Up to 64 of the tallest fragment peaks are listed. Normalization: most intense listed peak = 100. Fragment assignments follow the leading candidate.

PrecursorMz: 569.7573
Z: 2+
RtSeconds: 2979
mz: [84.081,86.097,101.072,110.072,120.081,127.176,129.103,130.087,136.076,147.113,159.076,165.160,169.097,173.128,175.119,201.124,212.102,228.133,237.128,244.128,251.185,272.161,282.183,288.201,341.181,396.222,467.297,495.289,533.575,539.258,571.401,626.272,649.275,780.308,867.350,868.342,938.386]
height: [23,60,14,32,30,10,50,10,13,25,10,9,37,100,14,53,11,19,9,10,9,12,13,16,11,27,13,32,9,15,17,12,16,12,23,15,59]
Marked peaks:
imm(L/I): 86.10
internal AS: 159.08
a2: 173.13
y1: 175.12
b2: 201.12
b3: 272.16
b4-H2O: 341.18
y5: 649.28
y6: 780.31
y7: 867.35
y7 13C: 868.34
y8: 938.39
Proposed peptide: SIASMTDEER
Posterior probability: 99%
Close rivals: none close
Molecular formula: C44H75N13O20S; Theoretical neutral mass: 1137.4972 Da; Matched intensity: 45%; Precursor neutral mass: 1137.500 Da; Stretches of unproven order: S1-I2, T6-E9

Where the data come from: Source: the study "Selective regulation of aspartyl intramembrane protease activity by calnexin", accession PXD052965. The sample material stems from Mus musculus. Experimental condition: material: testis; treatment: immunoprecipitation with anti-SPPL2c beads; extract: 0.5% DDM lysate, on-bead tryptic digest. Cleavage enzyme: trypsin. The peptides were measured on Q Exactive HF.